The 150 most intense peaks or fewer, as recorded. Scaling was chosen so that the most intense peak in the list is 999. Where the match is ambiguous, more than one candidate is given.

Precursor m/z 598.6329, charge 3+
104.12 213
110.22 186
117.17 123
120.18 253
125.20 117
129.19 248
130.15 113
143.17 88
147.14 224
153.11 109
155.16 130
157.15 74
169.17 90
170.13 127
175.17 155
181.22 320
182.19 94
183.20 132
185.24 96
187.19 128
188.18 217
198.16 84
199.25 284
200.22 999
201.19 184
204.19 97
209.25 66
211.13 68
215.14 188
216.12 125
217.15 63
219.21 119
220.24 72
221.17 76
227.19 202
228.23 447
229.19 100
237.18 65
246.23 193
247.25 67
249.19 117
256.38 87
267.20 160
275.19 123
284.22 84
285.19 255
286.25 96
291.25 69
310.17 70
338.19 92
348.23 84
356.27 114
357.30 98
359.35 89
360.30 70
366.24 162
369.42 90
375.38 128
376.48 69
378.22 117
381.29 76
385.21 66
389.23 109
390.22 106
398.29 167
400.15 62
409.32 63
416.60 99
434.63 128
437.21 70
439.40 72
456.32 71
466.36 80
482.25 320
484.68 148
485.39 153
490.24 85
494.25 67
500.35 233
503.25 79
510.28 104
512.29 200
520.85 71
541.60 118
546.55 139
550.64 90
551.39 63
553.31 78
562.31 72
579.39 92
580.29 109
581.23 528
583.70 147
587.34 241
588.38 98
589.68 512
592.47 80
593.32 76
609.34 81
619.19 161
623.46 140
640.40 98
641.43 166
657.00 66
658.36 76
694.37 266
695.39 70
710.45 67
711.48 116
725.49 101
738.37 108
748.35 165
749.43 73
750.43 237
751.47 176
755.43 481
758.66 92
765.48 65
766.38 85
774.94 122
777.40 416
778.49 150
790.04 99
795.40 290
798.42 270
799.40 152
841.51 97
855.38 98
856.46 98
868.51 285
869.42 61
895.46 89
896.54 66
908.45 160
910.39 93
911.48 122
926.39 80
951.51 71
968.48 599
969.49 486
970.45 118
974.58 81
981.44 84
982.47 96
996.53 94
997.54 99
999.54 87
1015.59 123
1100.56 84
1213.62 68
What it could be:
1. [Carbamidomethyl]-SAEHVLTMLNEHEVK: 0.65
Neutral mass: 1792.877 Da
Peak labels: 104.12 = M immonium | 110.22 = H immonium | 147.14 = y(1) | 188.18 = y(3)++ or a(2) | 228.23 = y(2)-H2O | 246.23 = y(2) | 291.25 = b(5)++ | 375.38 = y(3) | 398.29 = b(7)++ | 482.25 = b(4) | 494.25 = y(4)-H2O | 500.35 = y(8)++ | 512.29 = y(4) | 553.31 = a(5) | 581.23 = b(5) | 641.43 = y(5) | 657.00 = y(11)++ | 694.37 = b(6) | 695.39 = b(6) 13C | 710.45 = b(12)++ | 725.49 = y(12)++ | 738.37 = y(6)-NH3 | 755.43 = y(6) | 774.94 = b(13)++ | 777.40 = b(7)-H2O | 778.49 = b(7)-H2O 13C | 790.04 = y(13)++ | 795.40 = b(7) | 868.51 = y(7) | 869.42 = y(7) 13C | 908.45 = b(8)-H2O | 926.39 = b(8) | 999.54 = y(8) | 1100.56 = y(9) | 1213.62 = y(10)

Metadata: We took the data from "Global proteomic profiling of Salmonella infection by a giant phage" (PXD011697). Source organism: Salmonella phage SPN3US. Digestion: trypsin. What were the spectra measured on? Orbitrap Fusion Lumos. Fragment tolerance: 0.5 m/z.